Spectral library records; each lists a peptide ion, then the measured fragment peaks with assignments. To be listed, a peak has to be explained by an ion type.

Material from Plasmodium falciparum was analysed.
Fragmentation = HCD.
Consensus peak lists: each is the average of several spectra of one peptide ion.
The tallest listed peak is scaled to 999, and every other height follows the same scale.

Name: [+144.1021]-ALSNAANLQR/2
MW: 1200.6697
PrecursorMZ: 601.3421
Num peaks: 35
145.108 569 whole tag
158.093 107 y1-NH3
175.119 667 y1
186.088 79 internal NA
188.151 536 a1
202.083 45 internal SN
216.146 790 b1
242.151 72 internal LQ
273.120 69 internal SNA
286.152 180 y2-NH3
301.237 136 a2
303.178 121 y2
329.232 236 b2
388.269 108 a3
398.253 186 b3-H2O
399.234 86 y3-NH3
416.263 219 b3
502.312 37 a4
512.297 97 b4-H2O
513.278 129 b4-NH3
530.307 452 b4
583.334 54 b5-H2O
584.319 63 b5-NH3
592.338 124 parent-H2O(2+)
592.831 343 parent-NH3(2+)
655.356 46 b6-NH3
672.381 529 b6
769.398 116 b7-NH3
786.424 670 b7
855.445 47 y8-H2O
856.432 66 y8-NH3
873.456 999 y8
899.511 70 b8
969.517 70 y9-NH3
986.540 826 y9
Certainty: confident, 99%

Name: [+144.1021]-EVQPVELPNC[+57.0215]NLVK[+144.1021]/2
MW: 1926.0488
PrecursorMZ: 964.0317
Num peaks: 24
133.043 49 immonium C(cam)
145.108 357 whole tag
246.156 183 a1
274.151 458 b1
291.214 999 y1
326.169 104 internal PVE
345.225 64 a2
372.132 52 internal PNC[+57.0215]
373.219 301 b2
390.282 242 y2
439.255 45 internal PVEL
473.283 111 a3
486.175 79 internal PNC[+57.0215]N
501.278 450 b3
503.366 61 y3
599.259 88 internal PNC[+57.0215]NL
617.407 43 y4
698.327 52 internal PNC[+57.0215]NLV
777.439 50 y5
826.442 95 b6
971.508 52 y7-NH3
988.534 222 y7
1101.619 37 y8
1426.781 35 y11
Certainty: confident, 99%